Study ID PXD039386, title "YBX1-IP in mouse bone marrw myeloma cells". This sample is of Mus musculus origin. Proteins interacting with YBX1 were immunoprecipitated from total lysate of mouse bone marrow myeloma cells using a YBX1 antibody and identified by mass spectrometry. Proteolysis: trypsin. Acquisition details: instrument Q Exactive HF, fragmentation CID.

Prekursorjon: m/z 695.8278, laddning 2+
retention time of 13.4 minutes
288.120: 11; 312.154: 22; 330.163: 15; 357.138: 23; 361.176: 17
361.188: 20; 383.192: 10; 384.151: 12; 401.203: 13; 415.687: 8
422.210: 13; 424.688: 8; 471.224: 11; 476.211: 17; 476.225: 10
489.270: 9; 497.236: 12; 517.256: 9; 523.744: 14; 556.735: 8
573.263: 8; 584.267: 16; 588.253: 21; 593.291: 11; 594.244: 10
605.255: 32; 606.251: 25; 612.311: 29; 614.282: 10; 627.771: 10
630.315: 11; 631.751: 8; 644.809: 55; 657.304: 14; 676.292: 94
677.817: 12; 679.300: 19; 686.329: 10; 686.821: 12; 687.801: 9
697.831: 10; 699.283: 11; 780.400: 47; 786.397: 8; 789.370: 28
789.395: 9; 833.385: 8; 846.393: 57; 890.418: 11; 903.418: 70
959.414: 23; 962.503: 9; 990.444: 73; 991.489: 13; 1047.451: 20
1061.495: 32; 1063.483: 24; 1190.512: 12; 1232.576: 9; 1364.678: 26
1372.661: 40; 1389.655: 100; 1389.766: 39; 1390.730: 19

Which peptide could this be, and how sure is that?
LSEASGGLAEN[+0.9840]GER
Confidence in the match: 98%
Other possibilities: none found

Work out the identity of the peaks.
288.120,internal SEA
312.154,b3-H2O
330.163,b3
361.188,y3
383.192,b4-H2O
401.203,b4
476.211,y4
584.267,b7-H2O
605.255,y5
676.292,y6
686.821,parent-H2O++
786.397,b9
789.370,y7
846.393,y8
903.418,y9
990.444,y10
1061.495,y11
1190.512,y12

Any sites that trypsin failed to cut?
No missed cleavages.